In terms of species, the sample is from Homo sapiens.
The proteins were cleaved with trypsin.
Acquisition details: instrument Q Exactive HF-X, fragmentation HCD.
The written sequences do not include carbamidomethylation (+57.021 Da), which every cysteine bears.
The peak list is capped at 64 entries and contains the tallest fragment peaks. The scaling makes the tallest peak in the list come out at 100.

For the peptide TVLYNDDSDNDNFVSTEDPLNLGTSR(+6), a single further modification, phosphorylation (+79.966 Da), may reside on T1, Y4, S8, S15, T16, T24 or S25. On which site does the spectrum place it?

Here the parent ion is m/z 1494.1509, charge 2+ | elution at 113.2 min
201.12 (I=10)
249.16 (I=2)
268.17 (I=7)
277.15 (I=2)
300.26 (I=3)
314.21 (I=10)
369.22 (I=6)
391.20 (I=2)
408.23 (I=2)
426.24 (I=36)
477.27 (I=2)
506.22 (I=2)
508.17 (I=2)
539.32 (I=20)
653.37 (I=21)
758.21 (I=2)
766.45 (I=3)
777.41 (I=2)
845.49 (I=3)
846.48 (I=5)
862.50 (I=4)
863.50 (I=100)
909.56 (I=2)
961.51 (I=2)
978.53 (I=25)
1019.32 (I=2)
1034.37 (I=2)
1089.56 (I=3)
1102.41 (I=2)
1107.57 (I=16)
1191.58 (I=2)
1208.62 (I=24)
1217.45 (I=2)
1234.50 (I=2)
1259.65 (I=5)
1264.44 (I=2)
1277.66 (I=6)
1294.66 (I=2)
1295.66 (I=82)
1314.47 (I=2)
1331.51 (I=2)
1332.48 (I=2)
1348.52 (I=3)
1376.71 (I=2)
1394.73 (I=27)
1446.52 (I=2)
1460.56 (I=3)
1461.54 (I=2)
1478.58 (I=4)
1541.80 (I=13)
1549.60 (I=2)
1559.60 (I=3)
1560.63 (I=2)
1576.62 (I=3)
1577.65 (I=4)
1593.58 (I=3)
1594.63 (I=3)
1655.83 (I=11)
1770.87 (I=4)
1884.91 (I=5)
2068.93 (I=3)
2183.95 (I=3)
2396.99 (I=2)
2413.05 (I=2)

S8 fits b4 at 477.27 and y21 at 2396.99; the alternative, Y4, fails to. Take b2 at 201.12, b3 at 314.21 and b4 at 477.27: this evidence fits S8 and not T1. Placement on S8 fits y12 at 1295.66, y13 at 1394.73 and y14 at 1541.80; placement on S15 does not. TVLYNDDS(ph)DNDNFVSTEDPLNLGTSR(+6), modified at S8.

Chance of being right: 99%
Matched peaks: 201.12 b2; 249.16 internal LY-CO; 268.17 y2; 277.15 internal LY; 314.21 b3; 369.22 y3; 391.20 internal LYN; 408.23 y4-H2O; 426.24 y4; 477.27 b4; 506.22 internal LYND; 508.17 internal YNDD; 539.32 y5; 653.37 y6; 766.45 y7; 845.49 y8-H2O; 846.48 y8-NH3; 863.50 y8; 961.51 y9-NH3; 978.53 y9; 1089.56 y10-H2O; 1107.57 y10; 1191.58 y11-NH3; 1208.62 y11; 1217.45 b10; 1234.50 b11-H3PO4; 1277.66 y12-H2O; 1295.66 y12; 1314.47 b11-H2O; 1348.52 b12-H3PO4; 1376.71 y13-H2O; 1394.73 y13; 1446.52 b12; 1541.80 y14; 1593.58 b13; 1655.83 y15; 1770.87 y16; 1884.91 y17; 2068.93 y19-H3PO4; 2396.99 y21; 2413.05 y22-H3PO4